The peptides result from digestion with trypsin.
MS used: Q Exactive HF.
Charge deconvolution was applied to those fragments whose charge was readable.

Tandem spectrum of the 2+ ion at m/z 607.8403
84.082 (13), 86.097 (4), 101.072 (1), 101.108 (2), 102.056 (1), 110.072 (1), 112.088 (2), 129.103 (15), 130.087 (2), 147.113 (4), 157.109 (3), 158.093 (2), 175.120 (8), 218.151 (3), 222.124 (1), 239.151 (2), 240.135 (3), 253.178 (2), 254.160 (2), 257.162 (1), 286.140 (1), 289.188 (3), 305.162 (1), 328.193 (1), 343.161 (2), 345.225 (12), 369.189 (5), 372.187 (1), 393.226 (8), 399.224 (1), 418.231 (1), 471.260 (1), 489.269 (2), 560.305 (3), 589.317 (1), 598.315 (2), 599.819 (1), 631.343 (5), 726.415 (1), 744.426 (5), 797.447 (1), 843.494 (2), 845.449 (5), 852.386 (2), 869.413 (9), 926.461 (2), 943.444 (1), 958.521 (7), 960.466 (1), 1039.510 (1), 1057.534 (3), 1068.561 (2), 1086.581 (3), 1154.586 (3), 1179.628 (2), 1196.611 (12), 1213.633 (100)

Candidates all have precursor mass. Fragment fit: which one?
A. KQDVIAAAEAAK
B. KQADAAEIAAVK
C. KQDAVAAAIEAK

The answer is KQDVIAAAEAAK, option A. b and y ions matched in the spectrum: 17 for A, 6 for B and 8 for C.

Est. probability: 0.99
Explained peaks:
129.10  y1-H2O
84.08  imm. K-NH3
958.52  y10
631.34  y7
744.43  y8
147.11  y1
86.10  imm. L/I
1086.58  y11
289.19  y3
240.14  b2-NH3
560.31  y6
218.15  y2
343.16  int QDV
843.49  y9
239.15  b2-H2O
130.09  y1-NH3
101.11  a1
489.27  y5
399.22  int DVIA
372.19  b3
101.07  imm. Q
102.06  imm. E
797.45  b8
726.42  b7
471.26  b4
257.16  b2
418.23  y4
328.19  b6^2